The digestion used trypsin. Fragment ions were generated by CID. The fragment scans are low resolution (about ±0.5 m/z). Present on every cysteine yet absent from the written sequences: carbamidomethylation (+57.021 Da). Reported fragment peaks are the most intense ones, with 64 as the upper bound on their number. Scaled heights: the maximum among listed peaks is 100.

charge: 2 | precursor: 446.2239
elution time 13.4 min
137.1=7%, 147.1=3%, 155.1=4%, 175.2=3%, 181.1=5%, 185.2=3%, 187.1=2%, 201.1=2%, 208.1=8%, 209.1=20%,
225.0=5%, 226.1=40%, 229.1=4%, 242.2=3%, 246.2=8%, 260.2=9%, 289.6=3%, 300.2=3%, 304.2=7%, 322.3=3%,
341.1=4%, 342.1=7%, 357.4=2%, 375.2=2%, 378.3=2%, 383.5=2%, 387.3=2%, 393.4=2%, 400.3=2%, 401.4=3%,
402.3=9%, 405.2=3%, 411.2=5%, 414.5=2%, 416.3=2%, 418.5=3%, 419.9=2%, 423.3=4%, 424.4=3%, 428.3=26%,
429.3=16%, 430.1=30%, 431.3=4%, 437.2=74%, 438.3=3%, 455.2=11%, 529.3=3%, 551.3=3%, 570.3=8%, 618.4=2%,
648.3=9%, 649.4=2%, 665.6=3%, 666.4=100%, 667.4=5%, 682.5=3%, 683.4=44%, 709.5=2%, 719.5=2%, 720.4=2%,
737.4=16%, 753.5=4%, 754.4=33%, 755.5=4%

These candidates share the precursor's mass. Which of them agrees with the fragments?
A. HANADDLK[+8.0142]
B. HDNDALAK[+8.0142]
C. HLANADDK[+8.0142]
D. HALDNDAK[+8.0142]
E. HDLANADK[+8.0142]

Answer: D

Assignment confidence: confident
Annotated peaks: 155.1 [y1], 181.1 [a2], 208.1 [y2-H2O], 209.1 [b2], 226.1 [y2], 304.2 [b3-H2O], 322.3 [b3], 341.1 [y3], 455.2 [y4], 551.3 [b5], 570.3 [y5], 648.3 [b6-H2O], 666.4 [b6], 667.4 [b6 isotope], 683.4 [y6], 720.4 [b7-NH3], 737.4 [b7 or y7-NH3], 754.4 [y7], 755.5 [y7 isotope]